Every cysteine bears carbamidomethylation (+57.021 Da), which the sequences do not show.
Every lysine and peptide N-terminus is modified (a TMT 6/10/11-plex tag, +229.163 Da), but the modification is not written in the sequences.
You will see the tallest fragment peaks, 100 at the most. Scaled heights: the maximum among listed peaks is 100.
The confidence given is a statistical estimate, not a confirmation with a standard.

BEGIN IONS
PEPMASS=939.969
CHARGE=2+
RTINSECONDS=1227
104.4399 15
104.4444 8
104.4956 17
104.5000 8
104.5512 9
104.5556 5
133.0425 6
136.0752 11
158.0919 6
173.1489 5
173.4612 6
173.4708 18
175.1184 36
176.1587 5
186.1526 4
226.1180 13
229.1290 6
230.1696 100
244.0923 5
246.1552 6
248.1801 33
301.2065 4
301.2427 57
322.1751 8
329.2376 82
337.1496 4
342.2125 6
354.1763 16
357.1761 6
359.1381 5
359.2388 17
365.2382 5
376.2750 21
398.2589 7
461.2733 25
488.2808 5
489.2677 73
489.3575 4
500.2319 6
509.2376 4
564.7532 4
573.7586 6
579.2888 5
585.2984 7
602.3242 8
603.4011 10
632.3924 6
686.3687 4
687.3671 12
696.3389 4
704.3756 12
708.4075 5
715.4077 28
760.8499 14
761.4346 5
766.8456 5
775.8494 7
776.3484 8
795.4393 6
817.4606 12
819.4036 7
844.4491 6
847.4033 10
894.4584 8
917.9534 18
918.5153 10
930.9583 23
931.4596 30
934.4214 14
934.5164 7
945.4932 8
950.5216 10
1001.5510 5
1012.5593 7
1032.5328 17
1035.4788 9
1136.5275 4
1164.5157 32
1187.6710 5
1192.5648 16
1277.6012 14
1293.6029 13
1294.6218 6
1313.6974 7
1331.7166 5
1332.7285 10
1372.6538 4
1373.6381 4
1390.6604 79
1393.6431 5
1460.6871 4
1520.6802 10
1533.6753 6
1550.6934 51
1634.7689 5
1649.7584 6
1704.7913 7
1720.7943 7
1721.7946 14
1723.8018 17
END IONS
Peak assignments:
* 175.1184 = y(1)
* 246.1552 = y(2)
* 359.2388 = y(3)
* 488.2808 = y(4)
* 602.3242 = y(5)
* 715.4077 = y(6)
* 844.4491 = y(7)
* 945.4932 = y(8)
* 1032.5328 = y(9)
* 1192.5648 = y(10)
* 1293.6029 = y(11)
* 1390.6604 = y(12)
* 1550.6934 = y(13)
* 775.8494 = y(13)^2
* 329.2376 = b(1)
* 489.2677 = b(2)
* 687.3671 = b(4)
* 847.4033 = b(5)
* 934.4214 = b(6)
* 1035.4788 = b(7)
* 1164.5157 = b(8)
* 1277.6012 = b(9)
* 1520.6802 = b(11)
* 1704.7913 = b(13)
* 158.0919 = y(1)-NH3
* 229.1290 = y(2)-NH3
* 342.2125 = y(3)-NH3
* 585.2984 = y(5)-NH3
* 1372.6538 = y(12)-H2O
* 1533.6753 = y(13)-NH3
* 766.8456 = y(13)-H2O^2
* 1373.6381 = b(10)-H2O
* 301.2427 = a(1)
* 461.2733 = a(2)
* 819.4036 = a(5)
* 1136.5275 = a(8)
* 930.9583 = prec-H2O^2
* 931.4596 = prec-NH3^2
* 244.0923 = NE internal
* 357.1761 = ELN internal
* 359.1381 = CPT internal
* 133.0425 = Imm-C(cam)
* 230.1696 = cleaved tag
* 776.3484 = y(13)^2 13C
Call: VCPTCSTELNELAR
ID confidence: 99%
Modified residues: only the fixed ones | Theoretical neutral mass: 1877.9178 Da | Explained intensity: 65% | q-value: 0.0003 | Organism: Chaetomium thermophilum | Measured neutral mass: 1877.923 Da | Residues whose order the peaks leave open: none

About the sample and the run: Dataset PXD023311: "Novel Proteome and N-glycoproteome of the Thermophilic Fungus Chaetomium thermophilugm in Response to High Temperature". Sample species: Thermochaetoides thermophila. Recorded for this sample: strain: CGMCC 3.17990; material: mycelium; medium: CCM medium; time: 3 days growth; temperature: 30, 50 and 55 °C mixed in one TMT set; fraction: 13. For digestion, trypsin was used. Fragmentation was carried out by HCD, with Q Exactive Plus as the instrument.